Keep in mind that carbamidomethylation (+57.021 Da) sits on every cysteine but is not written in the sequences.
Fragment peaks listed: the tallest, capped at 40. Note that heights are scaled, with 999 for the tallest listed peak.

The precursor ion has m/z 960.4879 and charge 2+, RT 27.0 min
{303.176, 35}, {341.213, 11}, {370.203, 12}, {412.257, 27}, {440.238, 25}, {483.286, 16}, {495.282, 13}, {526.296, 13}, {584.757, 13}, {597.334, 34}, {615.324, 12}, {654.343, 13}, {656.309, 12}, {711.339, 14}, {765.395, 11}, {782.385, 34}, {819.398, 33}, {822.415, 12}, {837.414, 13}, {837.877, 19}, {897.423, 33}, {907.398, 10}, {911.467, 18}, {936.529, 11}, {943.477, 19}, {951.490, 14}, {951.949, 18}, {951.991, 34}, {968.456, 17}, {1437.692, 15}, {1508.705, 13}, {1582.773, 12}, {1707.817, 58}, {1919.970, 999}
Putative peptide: VIAGAANNQLADENVHGAR (99%)
Theoretical neutral mass: 1918.9609 Da; Explained intensity: 84%; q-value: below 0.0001; Neutral mass: 1918.961 Da; Residues whose order the peaks leave open: V1-I2, A3-G4, N8-L10, E13-V15, G17-R19
Fragment annotation: 1919.970 p, 1707.817 y_17, 303.176 y_3, 951.991 p-NH3++, 597.334 b_7, 782.385 y_7, 897.423 y_8, 412.257 b_5, 440.238 y_4, 968.456 y_9, 483.286 b_6, 1437.692 y_13, 951.490 p-H2O++, 1508.705 y_14, 822.415 b_9-NH3, 341.213 b_4

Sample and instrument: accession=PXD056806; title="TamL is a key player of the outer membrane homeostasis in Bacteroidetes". The sample was taken from Flavobacterium johnsoniae. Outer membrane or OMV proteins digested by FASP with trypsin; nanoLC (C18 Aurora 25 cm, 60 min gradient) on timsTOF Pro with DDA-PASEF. Digestion: trypsin. The instrument was timsTOF Pro.